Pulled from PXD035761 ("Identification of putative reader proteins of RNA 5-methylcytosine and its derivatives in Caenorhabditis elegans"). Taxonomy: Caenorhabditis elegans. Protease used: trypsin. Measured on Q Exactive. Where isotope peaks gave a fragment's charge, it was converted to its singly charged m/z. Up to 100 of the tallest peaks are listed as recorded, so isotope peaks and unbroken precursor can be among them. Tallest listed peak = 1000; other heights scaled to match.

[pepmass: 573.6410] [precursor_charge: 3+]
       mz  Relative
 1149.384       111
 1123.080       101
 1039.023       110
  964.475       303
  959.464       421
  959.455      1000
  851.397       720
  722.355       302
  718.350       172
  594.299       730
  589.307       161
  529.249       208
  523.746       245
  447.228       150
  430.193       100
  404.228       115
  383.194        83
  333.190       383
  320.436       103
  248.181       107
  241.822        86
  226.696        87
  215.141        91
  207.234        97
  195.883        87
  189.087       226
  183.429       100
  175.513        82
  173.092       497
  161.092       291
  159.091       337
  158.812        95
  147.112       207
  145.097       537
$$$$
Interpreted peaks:
ion	m/z
y5	594.299
y7	851.397
a2	145.097
b2	173.092
y3	333.190
y8	964.475
y6	722.355
b6	529.249
y4	447.228
Assignment: TAAVDALLIEQFNTGR, probability 90%
Chemical formula: C75H123N21O25 | Explained intensity: 45% | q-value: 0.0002 | Source protein: Small ribosomal subunit protein eS8 (rps-8, P48156) | Location: 155-170 | Measured neutral mass: 1717.901 Da | Order taken from the database: T1-A2, A3-A6, T14-R16